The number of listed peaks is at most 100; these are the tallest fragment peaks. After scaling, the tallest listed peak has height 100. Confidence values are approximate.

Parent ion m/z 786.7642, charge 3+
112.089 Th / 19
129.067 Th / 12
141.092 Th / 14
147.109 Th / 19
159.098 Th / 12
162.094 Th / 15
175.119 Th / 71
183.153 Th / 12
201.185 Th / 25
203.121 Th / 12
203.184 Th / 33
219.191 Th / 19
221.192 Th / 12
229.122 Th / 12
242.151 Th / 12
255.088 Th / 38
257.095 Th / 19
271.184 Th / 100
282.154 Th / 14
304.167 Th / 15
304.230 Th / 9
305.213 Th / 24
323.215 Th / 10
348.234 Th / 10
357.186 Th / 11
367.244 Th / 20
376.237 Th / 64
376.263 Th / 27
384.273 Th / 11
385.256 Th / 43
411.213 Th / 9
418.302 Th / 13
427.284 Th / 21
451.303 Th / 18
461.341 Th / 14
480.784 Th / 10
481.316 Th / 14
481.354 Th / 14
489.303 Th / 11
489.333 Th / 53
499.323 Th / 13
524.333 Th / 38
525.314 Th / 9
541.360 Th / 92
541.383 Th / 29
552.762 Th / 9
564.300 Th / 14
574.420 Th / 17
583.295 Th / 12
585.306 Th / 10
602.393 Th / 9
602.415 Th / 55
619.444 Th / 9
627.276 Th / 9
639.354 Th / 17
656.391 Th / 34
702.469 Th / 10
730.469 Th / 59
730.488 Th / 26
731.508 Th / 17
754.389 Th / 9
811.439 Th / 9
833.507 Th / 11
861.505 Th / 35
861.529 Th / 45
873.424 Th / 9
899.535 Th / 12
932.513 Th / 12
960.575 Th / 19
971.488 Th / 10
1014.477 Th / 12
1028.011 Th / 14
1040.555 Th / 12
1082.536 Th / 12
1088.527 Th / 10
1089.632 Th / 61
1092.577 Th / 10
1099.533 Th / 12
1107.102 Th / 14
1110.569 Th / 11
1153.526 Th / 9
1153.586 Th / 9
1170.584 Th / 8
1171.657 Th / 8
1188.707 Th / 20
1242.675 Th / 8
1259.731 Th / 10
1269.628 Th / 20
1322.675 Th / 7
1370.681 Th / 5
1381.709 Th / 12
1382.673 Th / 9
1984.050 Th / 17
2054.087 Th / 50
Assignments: y1 +R (175.119), y4 +PLR (541.360), y4++ (271.184), y5 +D (656.391), y8 +AED (971.488), y10 +GA (1099.533), y11 +A (1170.584), b2 +(+304.21)-AL (489.333), b3 +L (602.415), b4 +Q (730.469), b5 +M (861.505), b6 +V (960.575), b7 +E (1089.632), b8 +V (1188.707), b9 +A (1259.731), b18++ (1092.577), y3-NH3 (427.284), y4-NH3 (524.333), y5-NH3 (639.354), y6-NH3 (754.389), y10-NH3 (1082.536), b8-NH3 (1171.657), a2 (461.341), a3 (574.420), internal-AG (129.067), internal-LQ (242.151), internal-PLR (367.244), whole tag (305.213)
Sequences that fit:
- (+304.21)-ALLQMVEVAGAAEDDPLRR (confidence 99%)
Theoretical neutral mass: 2357.2680 Da
Precursor error: +1.2 ppm
Explained intensity: 45%
Bonds covered: 12 of 18
Protein's organism: Mus musculus
Residues the ladder does not order: A1-L2, G10-A11, A12-D14, P16-R18

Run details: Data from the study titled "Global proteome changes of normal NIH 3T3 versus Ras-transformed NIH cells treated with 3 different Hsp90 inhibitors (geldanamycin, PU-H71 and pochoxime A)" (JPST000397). The material is from Mus musculus. Sample conditions: material: cultured fibroblast cells; time: 24 h treatment; medium: DMEM with 10% fetal bovine serum; mixed in run: normal NIH-3T3 and Ras-transformed NIH-3T3 cells treated with vehicle (DMSO), geldanamycin, PU-H71 or pochoxime A. The digesting enzyme was trypsin. Instrument for these spectra: TripleTOF 5600.